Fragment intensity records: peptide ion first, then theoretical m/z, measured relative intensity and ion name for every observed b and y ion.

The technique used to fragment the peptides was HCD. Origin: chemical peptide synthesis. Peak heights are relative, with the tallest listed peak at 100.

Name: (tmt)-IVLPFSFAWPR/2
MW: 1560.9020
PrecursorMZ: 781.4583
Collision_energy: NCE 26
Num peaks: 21
175.1190 4 y1
272.1717 14 y2
343.2543 74 b1
442.3227 55 b2
458.2510 5 y3
504.2585 2 y8^2
529.2881 3 y4
555.4067 100 b3
652.4595 2 b4
676.3566 3 y5
763.3886 5 y6
799.5280 4 b5
886.5599 5 b6
910.4570 2 y7
1007.5098 97 y8
1033.6284 4 b7
1104.6655 21 b8
1120.5939 42 y9
1219.6622 71 y10
1290.7448 20 b9
1387.7976 3 b10

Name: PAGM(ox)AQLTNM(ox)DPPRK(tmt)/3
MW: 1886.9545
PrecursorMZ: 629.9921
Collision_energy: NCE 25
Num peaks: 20
169.0972 7 b2
226.1186 3 b3
363.7448 100 y4^2
373.1540 7 b4
376.2757 2 y1
421.2583 1 y5^2
444.1911 5 b5
494.7760 2 y6^2
551.7975 5 y7^2
572.2497 3 b6
602.3213 17 y8^2
658.8633 16 y9^2
685.3338 3 b7
722.8926 16 y10^2
758.4112 20 y11^2
786.3815 1 b8
831.9289 4 y12^2
860.4396 17 y13^2
895.9582 6 y14^2
1162.4867 23 b11

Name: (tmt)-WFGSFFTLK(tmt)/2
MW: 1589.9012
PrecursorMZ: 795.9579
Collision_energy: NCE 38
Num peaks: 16
376.2757 91 y1
416.2495 100 b1
489.3598 36 y2
563.3179 31 b2
590.4075 38 y3
620.3394 16 b3
707.3714 24 b4
737.4759 25 y4
854.4398 22 b5
884.5443 11 y5
971.5764 7 y6
1001.5082 14 b6
1028.5978 21 y7
1102.5559 12 b7
1175.6663 24 y8
1215.6400 6 b8

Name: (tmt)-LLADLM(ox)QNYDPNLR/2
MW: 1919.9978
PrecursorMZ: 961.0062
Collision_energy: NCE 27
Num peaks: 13
175.1190 4 y1
343.2543 12 b1
456.3383 8 b2
499.2987 100 y4
527.3754 7 b3
614.3256 3 y5
642.4024 19 b4
755.4865 4 b5
891.4319 1 y7
902.5219 3 b6
1019.4905 1 y8
1279.6100 3 y10
1422.7136 12 b10

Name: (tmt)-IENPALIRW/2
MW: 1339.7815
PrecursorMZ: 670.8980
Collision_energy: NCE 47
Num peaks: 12
205.0972 2 y1
343.2543 17 b1
361.1983 5 y2
472.2969 29 b2
474.2823 4 y3
586.3398 100 b3
658.4035 2 y5
683.3926 26 b4
754.4297 40 b5
755.4563 15 y6
867.5137 11 b6
869.4992 11 y7

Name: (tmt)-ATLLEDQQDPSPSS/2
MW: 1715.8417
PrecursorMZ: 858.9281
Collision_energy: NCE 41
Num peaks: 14
193.0819 17 y2
290.1347 100 y3
301.2073 26 b1
377.1667 11 y4
402.2550 47 b2
474.2195 7 y5
515.3391 72 b3
589.2464 2 y6
628.4232 55 b4
757.4657 38 b5
872.4927 59 b6
1000.5513 13 b7
1128.6099 7 b8
1243.6367 21 b9

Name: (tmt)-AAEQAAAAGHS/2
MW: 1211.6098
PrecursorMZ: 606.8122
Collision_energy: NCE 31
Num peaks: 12
243.1088 59 y2
300.1302 36 y3
371.1674 22 y4
442.2045 15 y5
501.2870 16 b3
554.2908 77 b10^2
629.3456 17 b4
700.3827 26 b5
771.4199 40 b6
842.4570 54 b7
913.4941 53 b8
970.5155 100 b9

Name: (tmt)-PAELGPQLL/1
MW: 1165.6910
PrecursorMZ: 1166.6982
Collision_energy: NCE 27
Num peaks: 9
398.2601 18 b2
470.2973 6 y4
527.3027 71 b3
640.3867 100 b4
697.4082 78 b5
769.4454 2 y7
794.4610 3 b6
922.5195 35 b7
1035.6036 71 b8

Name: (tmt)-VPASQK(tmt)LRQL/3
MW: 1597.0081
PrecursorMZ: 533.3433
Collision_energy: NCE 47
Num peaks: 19
132.1019 4 y1
260.1605 2 y2
329.2386 100 b1
416.2616 10 y3
426.2914 4 b2
497.3285 21 b3
507.8347 1 y6^2
529.3456 6 y4
535.3422 15 b6^2
551.3507 2 y7^2
584.3605 8 b4
586.8693 3 y8^2
591.8842 4 b7^2
635.3956 29 y9^2
712.4191 4 b5
886.6036 2 y5
1014.6621 1 y6
1101.6942 2 y7
1269.7841 5 y9

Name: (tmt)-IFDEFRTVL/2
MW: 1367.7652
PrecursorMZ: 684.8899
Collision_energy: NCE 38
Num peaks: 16
132.1019 4 y1
231.1703 15 y2
332.2180 1 y3
343.2543 56 b1
488.3191 5 y4
490.3227 14 b2
519.2845 35 b6^2
569.8083 15 b7^2
605.3496 100 b3
619.3425 13 b8^2
635.3875 48 y5
734.3922 56 b4
764.4301 45 y6
879.4570 8 y7
881.4606 13 b5
1026.5255 25 y8

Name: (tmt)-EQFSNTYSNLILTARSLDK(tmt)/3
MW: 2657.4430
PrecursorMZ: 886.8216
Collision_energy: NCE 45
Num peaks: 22
359.2128 100 b1
376.2757 87 y1
487.2714 87 b2
491.3027 19 y2
604.3867 11 y3
623.3900 1 y9^2
634.3398 46 b3
691.4188 26 y4
721.3718 36 b4
736.9536 2 y11^2
835.4147 53 b5
936.4624 40 b6
1099.5258 12 b7
1132.6887 9 y8
1186.5577 10 b8
1245.7728 6 y9
1300.6007 18 b9
1358.8568 2 y10
1413.6848 5 b10
1472.8998 2 y11
1559.9318 5 y12
1722.9951 2 y13

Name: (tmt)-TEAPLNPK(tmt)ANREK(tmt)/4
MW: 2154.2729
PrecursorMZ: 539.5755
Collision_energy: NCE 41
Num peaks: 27
331.2179 9 b1
376.2757 20 y1
388.2348 2 y4^2
423.7534 3 y5^2
434.2749 18 y7^3
460.2605 27 b2
472.2892 8 y8^3
505.3183 12 y2
531.2976 100 b3
542.3348 25 y10^3
550.9946 6 b11^3
566.0139 22 y11^3
594.0088 4 b12^3
602.3823 3 y6^2
609.0281 12 y12^3
628.3503 8 b4
650.9087 38 y7^2
655.3976 6 b8^2
690.9162 5 b9^2
707.9302 15 y8^2
741.4344 19 b5
747.9377 3 b10^2
764.4722 4 y9^2
812.9986 27 y10^2
848.5172 9 y11^2
855.4774 10 b6
913.0385 11 y12^2

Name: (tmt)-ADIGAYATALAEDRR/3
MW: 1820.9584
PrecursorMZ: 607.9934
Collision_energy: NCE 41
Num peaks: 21
166.1137 31 y2^2
175.1190 91 y1
223.6271 24 y3^2
288.1484 1 y4^2
301.2073 11 b1
331.2201 21 y2
380.2090 5 y6^2
415.7276 2 y7^2
416.2343 37 b2
446.2470 9 y3
466.2514 2 y8^2
529.3184 12 b3
586.3398 49 b4
646.3267 1 y5
647.3309 1 y12^2
657.3769 100 b5
703.8730 2 y13^2
820.4402 23 b6
891.4774 10 b7
992.5250 4 b8
1063.5621 3 b9